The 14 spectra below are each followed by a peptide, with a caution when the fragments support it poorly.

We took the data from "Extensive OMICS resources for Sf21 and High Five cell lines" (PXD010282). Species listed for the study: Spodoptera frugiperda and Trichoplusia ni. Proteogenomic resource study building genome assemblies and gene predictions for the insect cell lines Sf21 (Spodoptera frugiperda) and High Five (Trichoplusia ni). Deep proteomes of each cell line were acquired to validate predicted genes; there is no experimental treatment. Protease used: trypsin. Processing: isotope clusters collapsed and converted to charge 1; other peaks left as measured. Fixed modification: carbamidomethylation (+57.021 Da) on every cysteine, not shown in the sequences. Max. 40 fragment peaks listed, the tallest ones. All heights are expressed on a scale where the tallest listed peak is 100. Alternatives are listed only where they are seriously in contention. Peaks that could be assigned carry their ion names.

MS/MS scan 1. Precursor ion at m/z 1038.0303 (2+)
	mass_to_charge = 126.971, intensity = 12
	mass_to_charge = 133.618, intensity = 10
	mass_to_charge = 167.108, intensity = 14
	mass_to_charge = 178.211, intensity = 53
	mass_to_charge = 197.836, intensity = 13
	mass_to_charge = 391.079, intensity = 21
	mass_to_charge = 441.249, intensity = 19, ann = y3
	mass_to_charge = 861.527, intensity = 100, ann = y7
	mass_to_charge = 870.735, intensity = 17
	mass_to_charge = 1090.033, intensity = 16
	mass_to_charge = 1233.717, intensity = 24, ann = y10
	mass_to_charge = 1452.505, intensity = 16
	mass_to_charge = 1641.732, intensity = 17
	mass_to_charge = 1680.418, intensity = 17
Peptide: FSEDTVYPFQPPLIFFK - 60%

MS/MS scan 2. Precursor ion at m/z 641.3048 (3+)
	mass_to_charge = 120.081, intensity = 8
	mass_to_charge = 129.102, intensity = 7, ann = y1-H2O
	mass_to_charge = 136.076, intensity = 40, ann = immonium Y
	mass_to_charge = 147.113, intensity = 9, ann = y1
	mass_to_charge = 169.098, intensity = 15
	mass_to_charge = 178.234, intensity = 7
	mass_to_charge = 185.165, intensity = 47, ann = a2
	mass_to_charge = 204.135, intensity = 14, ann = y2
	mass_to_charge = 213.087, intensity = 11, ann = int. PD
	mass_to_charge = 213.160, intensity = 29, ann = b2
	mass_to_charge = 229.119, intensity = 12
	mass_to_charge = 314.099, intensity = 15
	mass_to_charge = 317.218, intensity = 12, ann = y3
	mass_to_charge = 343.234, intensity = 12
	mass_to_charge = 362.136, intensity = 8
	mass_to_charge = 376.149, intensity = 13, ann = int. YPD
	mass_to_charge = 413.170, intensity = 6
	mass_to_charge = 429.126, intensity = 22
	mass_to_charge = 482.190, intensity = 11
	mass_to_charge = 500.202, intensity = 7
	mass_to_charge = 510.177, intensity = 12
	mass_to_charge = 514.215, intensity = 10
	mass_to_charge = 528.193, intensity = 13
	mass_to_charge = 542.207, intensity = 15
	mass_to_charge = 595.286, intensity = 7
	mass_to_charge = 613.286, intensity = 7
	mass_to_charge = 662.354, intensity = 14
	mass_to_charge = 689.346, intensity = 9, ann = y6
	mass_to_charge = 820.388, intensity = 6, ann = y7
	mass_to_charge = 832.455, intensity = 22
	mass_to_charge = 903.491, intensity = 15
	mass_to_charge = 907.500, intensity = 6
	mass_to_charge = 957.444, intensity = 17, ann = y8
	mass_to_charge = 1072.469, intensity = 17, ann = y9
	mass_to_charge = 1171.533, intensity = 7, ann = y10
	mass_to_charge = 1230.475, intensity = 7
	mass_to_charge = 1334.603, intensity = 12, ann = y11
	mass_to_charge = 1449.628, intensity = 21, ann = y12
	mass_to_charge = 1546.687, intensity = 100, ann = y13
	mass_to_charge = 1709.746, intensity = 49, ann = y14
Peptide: IVYPDYVDHMDQELGK - 99%
Modified residues: none | Molecular formula: C86H128N20O28S | Bond coverage: 12 of 15 | Residues the ladder does not order: I1-V2, D11-E13

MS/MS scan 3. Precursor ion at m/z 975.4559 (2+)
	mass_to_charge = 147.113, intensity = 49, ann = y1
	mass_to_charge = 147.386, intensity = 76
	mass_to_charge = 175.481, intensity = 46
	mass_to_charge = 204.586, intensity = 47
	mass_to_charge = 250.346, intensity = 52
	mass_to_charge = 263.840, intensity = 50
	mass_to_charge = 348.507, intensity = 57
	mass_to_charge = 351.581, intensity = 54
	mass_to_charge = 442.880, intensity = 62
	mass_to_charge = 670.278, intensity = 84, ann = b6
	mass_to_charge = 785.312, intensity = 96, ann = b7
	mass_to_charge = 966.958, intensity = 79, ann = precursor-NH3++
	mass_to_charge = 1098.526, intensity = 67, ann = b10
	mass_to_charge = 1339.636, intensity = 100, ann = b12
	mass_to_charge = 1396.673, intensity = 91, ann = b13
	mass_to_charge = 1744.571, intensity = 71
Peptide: RGEPDDDVITIQGYEDK - 90%
Modified residues: none | Molecular formula: C82H128N22O33 | Bond coverage: 6 of 16 | Residues the ladder does not order: R1-D6, V8-T10, I11-Q12, Y14-D16

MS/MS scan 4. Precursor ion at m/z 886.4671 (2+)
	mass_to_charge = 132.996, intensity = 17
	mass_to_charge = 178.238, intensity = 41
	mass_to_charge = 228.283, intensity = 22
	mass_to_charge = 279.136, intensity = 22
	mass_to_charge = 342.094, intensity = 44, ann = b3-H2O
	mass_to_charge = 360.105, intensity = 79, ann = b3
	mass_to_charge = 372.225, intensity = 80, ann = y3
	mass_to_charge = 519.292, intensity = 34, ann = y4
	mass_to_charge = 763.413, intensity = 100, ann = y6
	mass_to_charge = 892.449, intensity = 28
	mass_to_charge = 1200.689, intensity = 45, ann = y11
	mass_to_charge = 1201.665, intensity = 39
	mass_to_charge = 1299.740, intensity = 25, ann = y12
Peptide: EDDIVGPVIAPFFPQK - 90%
Modified residues: none | Molecular formula: C84H126N18O24 | Bond coverage: 6 of 15 | Residues the ladder does not order: E1-D3, G6-A10, P11-F12, P14-K16

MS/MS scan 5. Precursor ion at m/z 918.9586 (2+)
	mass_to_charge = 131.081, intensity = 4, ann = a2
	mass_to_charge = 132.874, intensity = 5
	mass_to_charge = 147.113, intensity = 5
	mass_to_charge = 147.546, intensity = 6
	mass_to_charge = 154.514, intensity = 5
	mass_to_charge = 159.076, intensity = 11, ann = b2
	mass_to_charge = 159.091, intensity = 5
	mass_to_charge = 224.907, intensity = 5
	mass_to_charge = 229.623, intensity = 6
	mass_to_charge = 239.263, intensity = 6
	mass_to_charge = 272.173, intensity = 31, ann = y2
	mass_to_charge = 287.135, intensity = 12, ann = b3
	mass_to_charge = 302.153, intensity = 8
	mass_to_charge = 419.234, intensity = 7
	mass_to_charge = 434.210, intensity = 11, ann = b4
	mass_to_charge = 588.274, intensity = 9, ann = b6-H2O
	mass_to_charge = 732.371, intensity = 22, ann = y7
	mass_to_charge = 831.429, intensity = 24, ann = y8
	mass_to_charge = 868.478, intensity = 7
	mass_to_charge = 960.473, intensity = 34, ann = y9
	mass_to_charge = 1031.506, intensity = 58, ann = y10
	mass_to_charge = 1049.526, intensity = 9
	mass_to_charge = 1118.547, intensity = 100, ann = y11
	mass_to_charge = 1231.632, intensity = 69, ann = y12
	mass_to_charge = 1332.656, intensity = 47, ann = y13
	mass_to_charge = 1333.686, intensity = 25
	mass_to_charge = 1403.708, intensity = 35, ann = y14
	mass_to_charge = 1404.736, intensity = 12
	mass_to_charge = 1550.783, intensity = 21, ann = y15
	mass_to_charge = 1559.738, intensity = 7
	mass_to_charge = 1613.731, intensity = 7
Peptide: SAQFATLSAEVANSSTPR - 99%
Modified residues: none | Molecular formula: C77H125N23O29 | Bond coverage: 11 of 17 | Residues the ladder does not order: S1-A2, A12-T16, P17-R18

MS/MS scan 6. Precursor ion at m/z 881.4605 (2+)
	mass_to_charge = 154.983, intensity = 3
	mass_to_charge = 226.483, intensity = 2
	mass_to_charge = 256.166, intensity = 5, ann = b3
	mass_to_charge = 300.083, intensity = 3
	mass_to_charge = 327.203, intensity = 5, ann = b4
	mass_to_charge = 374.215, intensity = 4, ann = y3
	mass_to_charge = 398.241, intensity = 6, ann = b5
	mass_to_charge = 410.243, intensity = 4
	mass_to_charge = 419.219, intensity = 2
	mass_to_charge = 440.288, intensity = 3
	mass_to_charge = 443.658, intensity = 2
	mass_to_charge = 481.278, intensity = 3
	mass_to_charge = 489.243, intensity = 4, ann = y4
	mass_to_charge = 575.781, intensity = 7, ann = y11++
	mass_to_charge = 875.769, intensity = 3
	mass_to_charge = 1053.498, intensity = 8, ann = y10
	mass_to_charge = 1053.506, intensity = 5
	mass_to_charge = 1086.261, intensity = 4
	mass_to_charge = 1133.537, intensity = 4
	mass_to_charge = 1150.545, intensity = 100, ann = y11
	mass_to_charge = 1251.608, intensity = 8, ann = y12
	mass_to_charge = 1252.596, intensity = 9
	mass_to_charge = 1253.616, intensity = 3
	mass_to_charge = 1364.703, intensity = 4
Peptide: ALAAALTPPPASPDDAQR - 90%
Modified residues: none | Molecular formula: C76H124N22O26 | Bond coverage: 8 of 17 | Residues the ladder does not order: A1-A3, P9-D14, A16-R18

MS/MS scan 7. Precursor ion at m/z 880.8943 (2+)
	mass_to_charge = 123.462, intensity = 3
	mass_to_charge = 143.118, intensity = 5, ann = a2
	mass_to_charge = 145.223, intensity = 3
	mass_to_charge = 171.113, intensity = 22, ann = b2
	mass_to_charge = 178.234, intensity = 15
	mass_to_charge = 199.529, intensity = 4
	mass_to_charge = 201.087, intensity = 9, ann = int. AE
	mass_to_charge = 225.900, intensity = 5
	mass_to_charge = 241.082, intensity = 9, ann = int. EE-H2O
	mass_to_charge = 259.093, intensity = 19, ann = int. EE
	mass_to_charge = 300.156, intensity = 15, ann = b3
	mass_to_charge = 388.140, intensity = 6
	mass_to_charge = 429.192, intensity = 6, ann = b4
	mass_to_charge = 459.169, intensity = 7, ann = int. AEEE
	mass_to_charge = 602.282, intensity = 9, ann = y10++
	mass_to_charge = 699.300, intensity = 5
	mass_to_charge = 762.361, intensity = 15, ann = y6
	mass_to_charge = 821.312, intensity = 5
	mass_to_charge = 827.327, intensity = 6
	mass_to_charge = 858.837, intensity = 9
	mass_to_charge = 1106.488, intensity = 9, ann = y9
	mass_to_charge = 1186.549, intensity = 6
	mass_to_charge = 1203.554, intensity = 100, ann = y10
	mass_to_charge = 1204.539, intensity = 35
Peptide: VAEEEPSQEEQQETK - 90%
Modified residues: none | Molecular formula: C71H113N19O33 | Bond coverage: 6 of 14 | Residues the ladder does not order: V1-A2, S7-E9, E10-K15

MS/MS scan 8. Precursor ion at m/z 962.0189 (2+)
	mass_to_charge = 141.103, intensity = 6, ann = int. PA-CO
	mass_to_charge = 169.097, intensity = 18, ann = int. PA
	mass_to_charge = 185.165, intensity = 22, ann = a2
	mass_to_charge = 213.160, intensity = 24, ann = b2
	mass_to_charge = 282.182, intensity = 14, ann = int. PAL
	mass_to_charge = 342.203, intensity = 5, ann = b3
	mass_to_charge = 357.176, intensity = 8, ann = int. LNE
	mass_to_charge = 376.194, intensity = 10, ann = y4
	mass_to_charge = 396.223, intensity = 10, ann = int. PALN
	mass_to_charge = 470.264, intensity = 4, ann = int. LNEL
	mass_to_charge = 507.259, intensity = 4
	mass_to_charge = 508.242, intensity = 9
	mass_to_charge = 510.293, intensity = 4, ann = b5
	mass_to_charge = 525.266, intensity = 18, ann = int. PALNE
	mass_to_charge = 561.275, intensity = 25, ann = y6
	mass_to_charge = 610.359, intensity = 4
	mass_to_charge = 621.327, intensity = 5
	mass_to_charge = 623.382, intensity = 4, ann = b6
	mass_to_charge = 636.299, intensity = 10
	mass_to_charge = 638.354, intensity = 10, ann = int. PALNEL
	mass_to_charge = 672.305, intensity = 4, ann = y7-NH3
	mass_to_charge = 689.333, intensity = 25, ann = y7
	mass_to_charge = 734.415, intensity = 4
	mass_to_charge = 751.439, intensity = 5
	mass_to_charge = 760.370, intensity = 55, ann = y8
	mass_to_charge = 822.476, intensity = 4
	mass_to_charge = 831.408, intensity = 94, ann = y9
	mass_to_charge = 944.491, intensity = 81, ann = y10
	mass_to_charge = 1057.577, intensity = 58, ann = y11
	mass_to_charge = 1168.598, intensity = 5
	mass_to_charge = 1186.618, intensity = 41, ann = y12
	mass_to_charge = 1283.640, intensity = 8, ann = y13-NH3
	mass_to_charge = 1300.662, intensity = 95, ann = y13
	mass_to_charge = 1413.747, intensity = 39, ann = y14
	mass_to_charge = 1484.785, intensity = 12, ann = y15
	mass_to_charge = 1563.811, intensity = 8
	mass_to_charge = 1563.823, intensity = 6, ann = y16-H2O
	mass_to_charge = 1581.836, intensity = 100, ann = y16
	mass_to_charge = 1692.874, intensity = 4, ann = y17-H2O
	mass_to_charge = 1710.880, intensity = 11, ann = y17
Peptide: VLEPALNELLAAQGQGSGR - 99%
Modified residues: none | Molecular formula: C82H139N25O28 | Bond coverage: 13 of 18 | Residues the ladder does not order: V1-L2, G14-Q15, G16-R19

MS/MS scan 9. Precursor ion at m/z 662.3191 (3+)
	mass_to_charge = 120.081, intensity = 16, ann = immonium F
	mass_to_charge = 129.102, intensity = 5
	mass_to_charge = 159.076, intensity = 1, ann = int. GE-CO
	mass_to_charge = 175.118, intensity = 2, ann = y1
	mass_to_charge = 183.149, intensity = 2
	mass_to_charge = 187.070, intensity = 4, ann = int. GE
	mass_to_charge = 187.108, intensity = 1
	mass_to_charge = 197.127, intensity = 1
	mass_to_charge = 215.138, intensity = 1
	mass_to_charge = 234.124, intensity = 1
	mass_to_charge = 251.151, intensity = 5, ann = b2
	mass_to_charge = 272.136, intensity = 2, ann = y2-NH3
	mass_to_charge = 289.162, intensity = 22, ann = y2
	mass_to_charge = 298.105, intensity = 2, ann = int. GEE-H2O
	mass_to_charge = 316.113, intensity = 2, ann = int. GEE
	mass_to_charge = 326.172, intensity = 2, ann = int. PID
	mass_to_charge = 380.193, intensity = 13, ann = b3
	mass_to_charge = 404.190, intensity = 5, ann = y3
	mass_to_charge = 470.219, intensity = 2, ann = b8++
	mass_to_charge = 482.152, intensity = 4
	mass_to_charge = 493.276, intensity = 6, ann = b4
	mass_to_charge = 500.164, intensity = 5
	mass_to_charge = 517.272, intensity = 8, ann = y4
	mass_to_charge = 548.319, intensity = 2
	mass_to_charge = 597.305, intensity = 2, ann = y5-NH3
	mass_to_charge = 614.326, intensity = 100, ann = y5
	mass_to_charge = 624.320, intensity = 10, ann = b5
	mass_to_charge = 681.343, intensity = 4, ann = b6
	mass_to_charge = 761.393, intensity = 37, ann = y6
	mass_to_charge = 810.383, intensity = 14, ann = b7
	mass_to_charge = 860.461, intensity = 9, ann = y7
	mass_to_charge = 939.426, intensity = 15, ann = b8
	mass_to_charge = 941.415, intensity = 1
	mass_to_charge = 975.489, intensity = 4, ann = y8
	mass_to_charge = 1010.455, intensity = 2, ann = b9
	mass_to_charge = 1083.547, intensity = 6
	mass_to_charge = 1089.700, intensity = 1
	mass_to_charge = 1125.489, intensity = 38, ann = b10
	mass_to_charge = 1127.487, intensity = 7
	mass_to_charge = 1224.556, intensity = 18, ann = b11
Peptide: LHELMGEEADVFPIDNR - 99%
Modified residues: none | Molecular formula: C86H133N23O29S | Bond coverage: 15 of 16 | Residues the ladder does not order: L1-H2

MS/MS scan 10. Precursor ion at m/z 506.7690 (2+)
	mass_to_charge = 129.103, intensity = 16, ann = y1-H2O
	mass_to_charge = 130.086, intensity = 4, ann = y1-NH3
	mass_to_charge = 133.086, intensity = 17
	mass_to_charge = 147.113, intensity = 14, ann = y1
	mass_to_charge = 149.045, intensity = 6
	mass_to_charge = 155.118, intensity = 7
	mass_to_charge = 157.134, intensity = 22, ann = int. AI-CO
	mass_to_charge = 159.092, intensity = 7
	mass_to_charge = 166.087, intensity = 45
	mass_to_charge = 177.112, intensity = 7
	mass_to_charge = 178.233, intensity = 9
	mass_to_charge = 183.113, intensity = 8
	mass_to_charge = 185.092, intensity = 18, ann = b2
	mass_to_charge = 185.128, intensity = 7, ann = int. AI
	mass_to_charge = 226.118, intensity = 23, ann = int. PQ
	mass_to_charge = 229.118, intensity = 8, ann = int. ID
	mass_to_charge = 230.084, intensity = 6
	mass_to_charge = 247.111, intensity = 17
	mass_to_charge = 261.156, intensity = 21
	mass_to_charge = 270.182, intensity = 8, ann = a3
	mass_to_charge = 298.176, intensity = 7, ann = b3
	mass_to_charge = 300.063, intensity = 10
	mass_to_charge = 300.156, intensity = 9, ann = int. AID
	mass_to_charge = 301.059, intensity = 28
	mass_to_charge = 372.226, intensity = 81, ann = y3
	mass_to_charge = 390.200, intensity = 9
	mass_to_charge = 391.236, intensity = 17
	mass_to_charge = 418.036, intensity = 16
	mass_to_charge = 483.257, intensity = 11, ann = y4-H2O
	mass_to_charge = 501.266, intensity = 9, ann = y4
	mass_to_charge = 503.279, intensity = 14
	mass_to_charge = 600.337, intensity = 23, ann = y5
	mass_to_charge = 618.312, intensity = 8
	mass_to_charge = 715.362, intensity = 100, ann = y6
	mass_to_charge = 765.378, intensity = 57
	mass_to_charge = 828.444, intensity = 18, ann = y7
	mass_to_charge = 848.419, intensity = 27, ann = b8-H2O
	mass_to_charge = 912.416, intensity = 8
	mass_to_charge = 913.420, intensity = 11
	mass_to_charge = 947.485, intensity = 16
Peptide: [+42.0106]-AAIDVEPQK - 99%
Modified residues: acetylation on the N-terminus | Molecular formula: C44H73N11O16 | Bond coverage: 6 of 8 | Residues the ladder does not order: A1-A2, P7-Q8

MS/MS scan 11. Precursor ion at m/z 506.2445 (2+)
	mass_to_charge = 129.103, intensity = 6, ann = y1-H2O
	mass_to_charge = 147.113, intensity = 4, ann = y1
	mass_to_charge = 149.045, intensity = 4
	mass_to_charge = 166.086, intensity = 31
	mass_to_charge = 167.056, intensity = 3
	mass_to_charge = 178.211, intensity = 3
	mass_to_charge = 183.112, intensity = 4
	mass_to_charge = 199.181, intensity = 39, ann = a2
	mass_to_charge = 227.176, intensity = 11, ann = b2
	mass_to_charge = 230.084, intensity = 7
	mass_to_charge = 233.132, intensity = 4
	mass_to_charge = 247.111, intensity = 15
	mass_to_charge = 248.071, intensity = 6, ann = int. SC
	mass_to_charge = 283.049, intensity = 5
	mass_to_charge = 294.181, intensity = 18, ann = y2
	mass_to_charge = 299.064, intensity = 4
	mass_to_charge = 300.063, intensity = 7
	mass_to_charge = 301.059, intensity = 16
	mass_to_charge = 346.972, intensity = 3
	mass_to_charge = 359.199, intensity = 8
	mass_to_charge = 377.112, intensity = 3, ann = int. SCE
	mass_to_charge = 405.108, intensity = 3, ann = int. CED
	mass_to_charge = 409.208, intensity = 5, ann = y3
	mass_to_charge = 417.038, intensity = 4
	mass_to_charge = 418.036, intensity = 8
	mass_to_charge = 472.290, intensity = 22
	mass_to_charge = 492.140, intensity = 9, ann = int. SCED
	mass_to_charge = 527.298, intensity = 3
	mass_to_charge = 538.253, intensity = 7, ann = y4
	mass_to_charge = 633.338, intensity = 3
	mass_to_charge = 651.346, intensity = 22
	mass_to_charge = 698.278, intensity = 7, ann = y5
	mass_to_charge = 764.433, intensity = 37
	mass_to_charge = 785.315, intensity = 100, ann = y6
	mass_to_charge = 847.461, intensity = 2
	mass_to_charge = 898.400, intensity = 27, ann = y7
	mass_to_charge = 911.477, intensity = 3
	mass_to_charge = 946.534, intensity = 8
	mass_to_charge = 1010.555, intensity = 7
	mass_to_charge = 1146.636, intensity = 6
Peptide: LLSCEDFK - 99%
Modified residues: only the fixed ones | Molecular formula: C44H70N10O15S | Bond coverage: 7 of 7 | Residues the ladder does not order: none

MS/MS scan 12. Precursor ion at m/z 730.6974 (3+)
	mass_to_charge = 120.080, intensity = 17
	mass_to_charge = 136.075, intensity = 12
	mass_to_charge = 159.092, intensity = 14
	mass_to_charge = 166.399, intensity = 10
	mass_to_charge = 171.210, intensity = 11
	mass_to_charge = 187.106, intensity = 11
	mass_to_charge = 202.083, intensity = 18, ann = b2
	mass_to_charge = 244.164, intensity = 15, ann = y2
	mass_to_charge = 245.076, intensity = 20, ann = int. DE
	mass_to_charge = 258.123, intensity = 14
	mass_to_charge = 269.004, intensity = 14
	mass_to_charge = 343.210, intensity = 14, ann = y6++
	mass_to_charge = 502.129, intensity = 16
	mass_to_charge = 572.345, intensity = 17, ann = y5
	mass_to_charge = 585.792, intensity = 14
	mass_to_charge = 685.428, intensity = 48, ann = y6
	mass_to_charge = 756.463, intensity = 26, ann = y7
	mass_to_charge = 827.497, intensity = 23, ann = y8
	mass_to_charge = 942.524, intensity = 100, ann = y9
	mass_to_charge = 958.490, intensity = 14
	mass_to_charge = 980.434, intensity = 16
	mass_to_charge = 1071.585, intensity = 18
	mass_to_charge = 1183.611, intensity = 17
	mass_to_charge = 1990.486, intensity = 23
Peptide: NSSATTETLDEVDAAIINTPK - 90%
Modified residues: none | Molecular formula: C91H152N24O38 | Bond coverage: 7 of 20 | Residues the ladder does not order: N1-S2, S3-V12, I17-T19, P20-K21

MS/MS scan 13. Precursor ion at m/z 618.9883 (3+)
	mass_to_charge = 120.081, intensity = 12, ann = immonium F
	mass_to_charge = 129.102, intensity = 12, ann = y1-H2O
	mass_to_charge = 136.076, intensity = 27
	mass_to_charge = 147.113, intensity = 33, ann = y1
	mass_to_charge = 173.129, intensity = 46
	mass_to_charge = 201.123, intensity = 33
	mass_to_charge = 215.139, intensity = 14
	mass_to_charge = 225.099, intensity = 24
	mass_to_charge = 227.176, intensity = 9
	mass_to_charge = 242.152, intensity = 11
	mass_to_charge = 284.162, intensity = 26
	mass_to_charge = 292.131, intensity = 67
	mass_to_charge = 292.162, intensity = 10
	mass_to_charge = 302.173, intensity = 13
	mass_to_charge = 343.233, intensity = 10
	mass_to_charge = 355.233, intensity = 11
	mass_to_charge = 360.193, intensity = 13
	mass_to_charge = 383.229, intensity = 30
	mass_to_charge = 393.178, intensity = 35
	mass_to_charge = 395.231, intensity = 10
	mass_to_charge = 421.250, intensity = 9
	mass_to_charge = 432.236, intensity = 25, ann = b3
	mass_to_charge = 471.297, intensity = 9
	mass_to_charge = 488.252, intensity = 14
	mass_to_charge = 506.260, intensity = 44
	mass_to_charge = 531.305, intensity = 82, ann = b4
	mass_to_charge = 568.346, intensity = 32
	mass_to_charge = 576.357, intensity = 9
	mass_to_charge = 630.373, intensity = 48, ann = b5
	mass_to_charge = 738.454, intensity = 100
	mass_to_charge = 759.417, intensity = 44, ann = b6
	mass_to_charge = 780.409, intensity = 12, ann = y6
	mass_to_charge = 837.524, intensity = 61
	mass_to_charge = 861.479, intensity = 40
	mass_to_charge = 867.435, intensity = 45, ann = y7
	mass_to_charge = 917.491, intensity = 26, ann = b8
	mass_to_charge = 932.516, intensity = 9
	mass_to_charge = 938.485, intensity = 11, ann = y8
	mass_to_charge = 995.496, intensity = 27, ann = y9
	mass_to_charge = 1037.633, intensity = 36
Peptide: RFQVVETGASNCIFVK - 99%
Modified residues: only the fixed ones | Molecular formula: C82H131N23O24S | Bond coverage: 9 of 15 | Residues the ladder does not order: R1-Q3, N11-V15

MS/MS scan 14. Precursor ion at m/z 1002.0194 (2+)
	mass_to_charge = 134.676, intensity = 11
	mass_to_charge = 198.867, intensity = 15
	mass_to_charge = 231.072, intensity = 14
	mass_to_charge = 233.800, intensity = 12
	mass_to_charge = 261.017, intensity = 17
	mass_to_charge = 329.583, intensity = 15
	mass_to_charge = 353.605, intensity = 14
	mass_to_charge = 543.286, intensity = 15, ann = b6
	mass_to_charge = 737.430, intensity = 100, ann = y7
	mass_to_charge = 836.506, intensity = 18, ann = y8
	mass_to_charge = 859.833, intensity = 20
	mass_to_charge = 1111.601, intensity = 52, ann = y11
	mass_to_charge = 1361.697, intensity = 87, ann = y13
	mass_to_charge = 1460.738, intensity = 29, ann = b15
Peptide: VSPTSAVSYGSMVPPTAVPR - 90%
Modified residues: none | Molecular formula: C88H143N23O28S | Bond coverage: 6 of 19 | Residues the ladder does not order: V1-A6, S8-Y9, G10-M12, T16-R20